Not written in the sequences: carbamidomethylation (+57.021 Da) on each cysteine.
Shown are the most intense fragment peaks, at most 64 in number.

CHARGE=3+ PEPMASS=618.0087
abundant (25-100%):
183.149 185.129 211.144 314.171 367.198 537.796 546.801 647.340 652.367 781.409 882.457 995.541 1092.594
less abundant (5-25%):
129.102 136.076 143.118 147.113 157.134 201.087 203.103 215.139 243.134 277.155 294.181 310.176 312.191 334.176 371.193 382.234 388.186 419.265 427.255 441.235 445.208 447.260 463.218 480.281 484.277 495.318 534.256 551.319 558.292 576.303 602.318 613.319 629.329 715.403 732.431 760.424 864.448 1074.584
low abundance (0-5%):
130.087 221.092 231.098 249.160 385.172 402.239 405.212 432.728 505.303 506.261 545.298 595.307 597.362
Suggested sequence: LAELYGIPLTETAIGYK
Chance of being right: 99%
Formula: C87H138N18O26 | Theoretical neutral mass: 1851.0030 Da | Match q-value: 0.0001 | Observed mass: 1851.004 Da
Annotation:
147.113 y1
310.176 y2
367.198 y3
480.281 y4
551.319 y5
652.367 y6
781.409 y7
882.457 y8
995.541 y9
1092.594 y10
546.801 y10^2
185.129 b2
314.171 b3
427.255 b4
647.340 b6
760.424 b7
129.102 y1-H2O
130.087 y1-NH3
864.448 y8-H2O
432.728 y8-H2O^2
1074.584 y10-H2O
537.796 y10-H2O^2
629.329 b6-H2O
157.134 a2
732.431 a7
183.149 int(IP-CO)
201.087 int(AE)
203.103 int(TE-CO)
211.144 int(IP)
215.139 int(LT)
221.092 int(YG)
231.098 int(TE)
243.134 int(EL)
249.160 int(LY-CO)
277.155 int(LY)
294.181 int(PLT-H2O)
312.191 int(PLT)
334.176 int(LYG)
405.212 int(AIGY)
441.235 int(PLTE)
447.260 int(LYGI)
463.218 int(ELYG)
613.319 int(PLTETA)
136.076 Y immonium

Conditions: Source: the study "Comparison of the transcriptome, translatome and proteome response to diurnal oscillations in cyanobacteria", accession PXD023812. The sample was sourced from Synechocystis sp. PCC 6803 substr. GT-I. Sample conditions: strain: PCC 6803 substrain GT-I; material: cells; medium: BG-11; setting: turbidostat photobioreactor, artificial day-night light regime, 7% CO2. The protease here was trypsin. The spectra come from Q Exactive HF, and fragmentation was by HCD.